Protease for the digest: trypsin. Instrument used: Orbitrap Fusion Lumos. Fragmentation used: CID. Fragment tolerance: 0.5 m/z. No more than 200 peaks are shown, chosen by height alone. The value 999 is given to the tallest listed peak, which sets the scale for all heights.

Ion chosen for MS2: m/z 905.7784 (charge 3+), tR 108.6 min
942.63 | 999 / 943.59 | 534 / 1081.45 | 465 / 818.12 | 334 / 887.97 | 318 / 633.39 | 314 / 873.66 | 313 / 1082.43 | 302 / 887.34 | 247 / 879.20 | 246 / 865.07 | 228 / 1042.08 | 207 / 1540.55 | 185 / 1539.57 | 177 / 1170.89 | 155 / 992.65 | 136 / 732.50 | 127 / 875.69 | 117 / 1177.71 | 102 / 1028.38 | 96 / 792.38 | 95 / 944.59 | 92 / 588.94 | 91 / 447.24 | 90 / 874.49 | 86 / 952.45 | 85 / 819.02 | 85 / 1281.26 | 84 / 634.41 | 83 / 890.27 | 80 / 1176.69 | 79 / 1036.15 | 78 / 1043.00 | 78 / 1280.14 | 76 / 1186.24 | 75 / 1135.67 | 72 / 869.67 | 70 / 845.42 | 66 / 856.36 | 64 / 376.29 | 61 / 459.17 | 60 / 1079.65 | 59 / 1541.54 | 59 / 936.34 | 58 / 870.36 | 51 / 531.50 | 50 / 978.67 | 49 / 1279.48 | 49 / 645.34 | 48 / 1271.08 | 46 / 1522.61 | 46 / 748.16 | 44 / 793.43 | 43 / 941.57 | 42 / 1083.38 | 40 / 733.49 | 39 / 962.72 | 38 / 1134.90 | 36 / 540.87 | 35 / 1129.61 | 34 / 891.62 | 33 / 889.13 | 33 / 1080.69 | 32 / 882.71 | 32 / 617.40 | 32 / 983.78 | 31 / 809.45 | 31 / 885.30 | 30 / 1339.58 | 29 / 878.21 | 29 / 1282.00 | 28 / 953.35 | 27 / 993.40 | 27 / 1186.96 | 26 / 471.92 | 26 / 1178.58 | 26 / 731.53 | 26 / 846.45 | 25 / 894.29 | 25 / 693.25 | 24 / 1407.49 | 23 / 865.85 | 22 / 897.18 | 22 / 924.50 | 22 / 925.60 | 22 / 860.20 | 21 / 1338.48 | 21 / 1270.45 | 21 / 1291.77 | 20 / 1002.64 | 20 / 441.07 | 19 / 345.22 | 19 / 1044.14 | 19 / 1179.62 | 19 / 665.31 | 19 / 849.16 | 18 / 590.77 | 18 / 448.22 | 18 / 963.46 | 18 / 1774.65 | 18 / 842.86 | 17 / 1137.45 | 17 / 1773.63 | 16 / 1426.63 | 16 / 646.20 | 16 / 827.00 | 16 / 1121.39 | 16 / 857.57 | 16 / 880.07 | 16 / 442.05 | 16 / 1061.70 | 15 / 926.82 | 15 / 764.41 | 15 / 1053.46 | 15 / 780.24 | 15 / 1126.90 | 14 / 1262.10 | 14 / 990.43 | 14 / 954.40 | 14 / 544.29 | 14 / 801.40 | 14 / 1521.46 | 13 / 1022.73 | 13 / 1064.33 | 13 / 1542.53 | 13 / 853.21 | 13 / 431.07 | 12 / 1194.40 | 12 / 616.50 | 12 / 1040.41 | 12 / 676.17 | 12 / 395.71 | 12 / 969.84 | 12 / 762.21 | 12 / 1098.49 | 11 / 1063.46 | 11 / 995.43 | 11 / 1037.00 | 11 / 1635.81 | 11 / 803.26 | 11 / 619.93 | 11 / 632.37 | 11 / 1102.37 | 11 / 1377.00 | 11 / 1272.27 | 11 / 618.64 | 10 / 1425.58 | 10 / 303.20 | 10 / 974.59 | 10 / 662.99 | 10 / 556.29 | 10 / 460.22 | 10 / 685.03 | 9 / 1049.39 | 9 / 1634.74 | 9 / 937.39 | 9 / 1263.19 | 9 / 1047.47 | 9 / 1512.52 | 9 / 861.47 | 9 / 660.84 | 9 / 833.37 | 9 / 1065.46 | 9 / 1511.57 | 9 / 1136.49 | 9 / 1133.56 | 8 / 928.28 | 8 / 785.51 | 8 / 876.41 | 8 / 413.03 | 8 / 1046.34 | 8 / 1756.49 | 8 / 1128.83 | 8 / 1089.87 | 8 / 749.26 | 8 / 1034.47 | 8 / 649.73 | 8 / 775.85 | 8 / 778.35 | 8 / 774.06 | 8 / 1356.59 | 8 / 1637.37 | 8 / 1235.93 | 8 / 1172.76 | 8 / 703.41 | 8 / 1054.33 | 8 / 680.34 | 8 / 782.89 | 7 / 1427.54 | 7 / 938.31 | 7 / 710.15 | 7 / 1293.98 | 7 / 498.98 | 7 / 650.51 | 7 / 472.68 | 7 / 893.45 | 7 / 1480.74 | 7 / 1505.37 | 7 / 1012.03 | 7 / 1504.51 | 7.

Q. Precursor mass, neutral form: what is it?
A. (m/z − 1.00728) × 3 = 2714.313 Da.

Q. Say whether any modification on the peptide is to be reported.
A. Reportable modification: yes; a TMT 6/10/11-plex tag on the N-terminus, carbamidomethylation on C5, carbamidomethylation on C8 and a TMT 6/10/11-plex tag on K18.

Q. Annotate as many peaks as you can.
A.
y6	942.63
y6 iso1	943.59
b6	1081.45
y12^2	818.12
y3	633.39
y13-18^2	873.66
b6 iso1	1082.43
b12^2	887.34
b15^2	1042.08
b10 iso1	1540.55
b10	1539.57
b17^2	1170.89
b14^2	992.65
y4	732.50
b4	792.38
y8^2 or y13^3	588.94
y2	447.24
b5	952.45
y3 iso1	634.41
y8	1176.69
y15^2	1036.15
y17^2	1186.24
y1	376.29
b2	459.17
y7	1079.65
b3	645.34
b10-17	1522.61
b4 iso1	793.43
y4 iso1	733.49
y7 iso1	1080.69
a3	617.40
b5 iso1	953.35
y6^2	471.92
b8	1338.48
y2 iso1	448.22
b3 iso1	646.20
b2 iso1	460.22

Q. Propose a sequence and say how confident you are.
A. (tmt)-DNWFC(cam)EPC(cam)SNPHPLVWAK(tmt)
Posterior probability: 99%

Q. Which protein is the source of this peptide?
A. MYND-type zinc finger-containing chromatin reader ZMYND8 (ZMYND8, Q9ULU4), residues 267 to 284.

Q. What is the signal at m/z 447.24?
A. mz=447.24; ion=y2; description=the last 2 residues (AK), charge 1+